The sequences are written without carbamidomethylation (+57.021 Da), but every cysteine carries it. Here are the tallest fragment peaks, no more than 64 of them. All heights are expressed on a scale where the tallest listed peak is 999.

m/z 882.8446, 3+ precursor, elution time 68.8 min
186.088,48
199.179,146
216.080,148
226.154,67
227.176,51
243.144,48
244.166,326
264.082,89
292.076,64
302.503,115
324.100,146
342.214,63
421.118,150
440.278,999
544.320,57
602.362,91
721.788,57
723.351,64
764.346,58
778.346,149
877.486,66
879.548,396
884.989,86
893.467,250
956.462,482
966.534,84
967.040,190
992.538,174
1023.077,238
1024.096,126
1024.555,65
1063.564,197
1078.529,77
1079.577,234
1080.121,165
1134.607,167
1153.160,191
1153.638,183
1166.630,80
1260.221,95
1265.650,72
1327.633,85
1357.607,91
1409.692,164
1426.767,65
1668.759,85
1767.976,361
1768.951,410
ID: KNVFIIGATNRPDIIDPAILRPGR (0.90)
Chemical formula: C119H200N36O32
Monoisotopic mass: 2645.5129 Da
Error: -0.4 ppm
Share of listed intensity explained: 35%
Bonds covered: 6 of 23
Taxon: Nasonia vitripennis
Measured neutral mass: 2645.512 Da
Order not shown by the fragments: K1-N2, F4-I5, G7-D13, I14-D16, P17-R24
Assignments:
243.144,b2
342.214,b3
440.278,y8++
602.362,b5
879.548,y8
966.534,y18++
967.040,y18++ iso1
1023.077,y19++
1153.160,y21++
1426.767,b13
1767.976,b16

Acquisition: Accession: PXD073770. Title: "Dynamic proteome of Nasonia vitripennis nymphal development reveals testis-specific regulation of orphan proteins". The sample originates from Nasonia vitripennis. Enzyme used for proteolysis: trypsin. MS instrument: Q Exactive HF.